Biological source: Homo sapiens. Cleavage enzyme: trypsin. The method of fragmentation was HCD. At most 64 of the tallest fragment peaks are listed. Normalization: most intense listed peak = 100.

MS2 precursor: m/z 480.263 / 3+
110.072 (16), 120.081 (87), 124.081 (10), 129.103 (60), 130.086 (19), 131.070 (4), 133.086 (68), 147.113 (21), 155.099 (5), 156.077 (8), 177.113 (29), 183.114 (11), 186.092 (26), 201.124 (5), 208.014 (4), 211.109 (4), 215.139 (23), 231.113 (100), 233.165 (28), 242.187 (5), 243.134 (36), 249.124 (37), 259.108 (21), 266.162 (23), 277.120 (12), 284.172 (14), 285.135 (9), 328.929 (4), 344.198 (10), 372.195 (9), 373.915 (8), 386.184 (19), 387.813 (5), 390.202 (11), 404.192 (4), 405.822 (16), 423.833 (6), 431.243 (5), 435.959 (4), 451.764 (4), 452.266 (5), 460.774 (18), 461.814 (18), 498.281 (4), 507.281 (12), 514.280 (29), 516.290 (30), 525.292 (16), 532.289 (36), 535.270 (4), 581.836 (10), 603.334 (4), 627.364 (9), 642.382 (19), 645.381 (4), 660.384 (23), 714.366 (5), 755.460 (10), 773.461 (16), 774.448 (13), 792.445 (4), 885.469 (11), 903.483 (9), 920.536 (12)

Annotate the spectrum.
  120.08 immonium F
  129.10 y1-H2O
  249.12 a2
  243.13 IE internal
  532.29 y4
  516.29 y8-H2O 2+
  514.28 y4-H2O
  266.16 y2-H2O
  215.14 IE-CO internal
  660.38 y5
  259.11 b2-H2O
  147.11 y1
  386.18 TFH internal
  130.09 y1-NH3
  642.38 y5-H2O
  460.77 y7 2+
  110.07 immonium H
  525.29 y8 2+
  773.46 y6
  284.17 y2
  920.54 y7
  277.12 b2
  390.20 b3
  581.84 y9 2+
  755.46 y6-H2O
  372.20 b3-H2O
  285.14 FH internal
  431.24 y3
  242.19 LK internal
  452.27 y7-NH3 2+
  451.76 y7-H2O 2+

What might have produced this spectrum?
EFIEFLKTFHK
Confidence: confident, 99%

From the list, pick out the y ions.
y1, y2, y3, y4, y5, y6, y7, y8 and y9.